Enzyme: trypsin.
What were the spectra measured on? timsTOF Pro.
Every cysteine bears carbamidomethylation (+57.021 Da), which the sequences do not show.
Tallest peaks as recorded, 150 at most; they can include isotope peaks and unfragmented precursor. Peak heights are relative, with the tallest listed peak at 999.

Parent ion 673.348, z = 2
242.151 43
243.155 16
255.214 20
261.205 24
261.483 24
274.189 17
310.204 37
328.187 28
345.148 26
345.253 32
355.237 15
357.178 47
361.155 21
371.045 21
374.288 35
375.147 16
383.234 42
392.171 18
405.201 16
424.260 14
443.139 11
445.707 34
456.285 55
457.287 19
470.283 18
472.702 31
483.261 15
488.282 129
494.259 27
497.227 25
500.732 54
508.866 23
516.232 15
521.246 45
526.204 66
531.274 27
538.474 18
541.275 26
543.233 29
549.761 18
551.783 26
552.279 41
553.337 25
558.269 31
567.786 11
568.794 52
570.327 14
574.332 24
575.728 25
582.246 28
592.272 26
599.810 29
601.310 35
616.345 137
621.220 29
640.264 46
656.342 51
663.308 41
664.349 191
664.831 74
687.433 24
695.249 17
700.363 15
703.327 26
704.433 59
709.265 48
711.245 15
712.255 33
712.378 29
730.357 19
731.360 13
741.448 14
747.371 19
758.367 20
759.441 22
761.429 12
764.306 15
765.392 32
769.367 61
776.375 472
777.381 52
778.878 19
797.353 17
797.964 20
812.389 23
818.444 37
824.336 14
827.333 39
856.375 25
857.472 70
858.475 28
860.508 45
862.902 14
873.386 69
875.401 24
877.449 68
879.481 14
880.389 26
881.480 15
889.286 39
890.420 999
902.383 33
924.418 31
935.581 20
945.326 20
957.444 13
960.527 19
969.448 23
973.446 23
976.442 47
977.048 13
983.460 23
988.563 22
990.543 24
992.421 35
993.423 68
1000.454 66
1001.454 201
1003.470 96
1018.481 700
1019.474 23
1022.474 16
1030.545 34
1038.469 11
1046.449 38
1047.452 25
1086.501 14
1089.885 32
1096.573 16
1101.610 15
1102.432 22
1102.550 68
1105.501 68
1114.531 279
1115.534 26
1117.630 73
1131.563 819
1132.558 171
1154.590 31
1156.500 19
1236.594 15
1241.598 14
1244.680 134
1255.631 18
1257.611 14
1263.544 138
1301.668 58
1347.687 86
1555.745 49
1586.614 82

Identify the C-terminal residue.
The residue is arginine (R).

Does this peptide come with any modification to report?
No.

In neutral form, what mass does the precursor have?
Applying (m/z − 1.00728) × 2 yields 1344.681 Da.

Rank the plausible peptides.
TLLQNCGADVVR
How sure: 99%

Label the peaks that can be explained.
242.151 LQ internal, 243.155 LQ internal isotope, 274.189 y2, 355.237 LLQ internal, 456.285 b4, 457.287 b4 isotope, 488.282 y4, 500.732 y9-H2O²⁺, 570.327 b5, 616.345 y6, 664.349 p-H2O²⁺, 730.357 b6, 731.360 b6 isotope, 758.367 y7-H2O, 769.367 b7-H2O, 776.375 y7, 777.381 y7 isotope, 873.386 y8-NH3, 890.420 y8, 973.446 b9, 1001.454 y9-NH3, 1018.481 y9, 1114.531 y10-NH3, 1115.534 y10-NH3 isotope, 1131.563 y10, 1132.558 y10 isotope

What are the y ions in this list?
y2, y4, y6, y7, y8, y9 and y10.

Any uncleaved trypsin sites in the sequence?
No missed cleavages.